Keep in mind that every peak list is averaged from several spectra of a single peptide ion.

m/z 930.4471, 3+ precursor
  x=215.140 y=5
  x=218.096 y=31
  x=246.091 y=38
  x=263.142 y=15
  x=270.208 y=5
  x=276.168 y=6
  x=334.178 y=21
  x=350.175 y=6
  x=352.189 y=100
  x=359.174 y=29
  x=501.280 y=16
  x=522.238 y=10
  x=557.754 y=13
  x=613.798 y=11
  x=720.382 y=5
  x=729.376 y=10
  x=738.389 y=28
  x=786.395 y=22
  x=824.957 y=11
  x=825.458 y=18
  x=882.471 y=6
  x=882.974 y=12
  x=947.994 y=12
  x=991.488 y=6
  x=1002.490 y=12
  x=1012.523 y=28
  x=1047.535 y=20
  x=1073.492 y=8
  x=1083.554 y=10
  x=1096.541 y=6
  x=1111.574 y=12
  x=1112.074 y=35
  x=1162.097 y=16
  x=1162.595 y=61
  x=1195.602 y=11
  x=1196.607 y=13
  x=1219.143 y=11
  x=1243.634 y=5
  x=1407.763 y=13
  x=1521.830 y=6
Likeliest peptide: NMITGAAQM[Oxidation]DGAILVVAATD[Carboxy]GPMPQTR
How sure: 60%
Competing matches: n/a
Peak labels:
218.10 a2+
246.09 b2+
276.17 y2+
359.17 b3+
501.28 y4+
729.38 y6+
786.40 y7+

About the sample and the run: organism=Escherichia coli. The data were collected using HCD fragmentation.